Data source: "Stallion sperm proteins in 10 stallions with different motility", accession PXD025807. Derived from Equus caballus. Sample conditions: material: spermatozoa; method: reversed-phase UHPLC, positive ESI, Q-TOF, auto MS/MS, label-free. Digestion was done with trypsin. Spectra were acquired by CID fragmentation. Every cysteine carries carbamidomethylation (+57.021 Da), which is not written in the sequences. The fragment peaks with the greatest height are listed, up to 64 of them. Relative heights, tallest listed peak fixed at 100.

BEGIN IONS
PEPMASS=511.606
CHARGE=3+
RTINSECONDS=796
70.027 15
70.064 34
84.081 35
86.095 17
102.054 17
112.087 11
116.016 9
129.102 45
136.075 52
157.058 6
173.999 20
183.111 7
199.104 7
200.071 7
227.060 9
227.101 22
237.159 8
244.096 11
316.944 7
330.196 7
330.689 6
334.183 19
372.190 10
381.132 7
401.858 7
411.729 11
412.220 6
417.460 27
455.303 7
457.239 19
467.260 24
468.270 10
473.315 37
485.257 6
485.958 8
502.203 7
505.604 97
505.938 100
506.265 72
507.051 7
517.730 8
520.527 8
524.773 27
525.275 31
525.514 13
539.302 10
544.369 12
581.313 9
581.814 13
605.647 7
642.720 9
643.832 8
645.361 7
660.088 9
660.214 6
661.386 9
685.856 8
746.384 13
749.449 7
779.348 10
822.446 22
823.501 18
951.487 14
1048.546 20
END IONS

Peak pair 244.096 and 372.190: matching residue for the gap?
Observed difference: 128.094. Matching residue: lysine (K). Residue mass: 128.095.

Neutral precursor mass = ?
It is 1531.796 Da, since (m/z − 1.00728) × 3 gives that value.

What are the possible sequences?
ENKIPEYDAGKLR
Confidence in the match: 99%

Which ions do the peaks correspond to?
70.064 is immonium P, 84.081 is immonium K-NH3, 86.095 is immonium L/I, 102.054 is a1, 112.087 is immonium R-NH3, 136.075 is immonium Y, 227.101 is PE internal, 237.159 is y4++, 244.096 is b2, 330.196 is y6++, 372.190 is b3, 411.729 is y7++, 467.260 is b4-H2O, 473.315 is y4, 505.604 is precursor-H2O+++, 505.938 is precursor-NH3+++, 524.773 is y9++, 525.275 is y9++ M+1, 581.313 is y10++, 581.814 is y10++ M+1, 645.361 is y11++, 822.446 is y7, 951.487 is y8, 1048.546 is y9

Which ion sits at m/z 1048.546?
The m/z 1048.546 peak is y9, meaning the last 9 residues (PEYDAGKLR), charge 1+.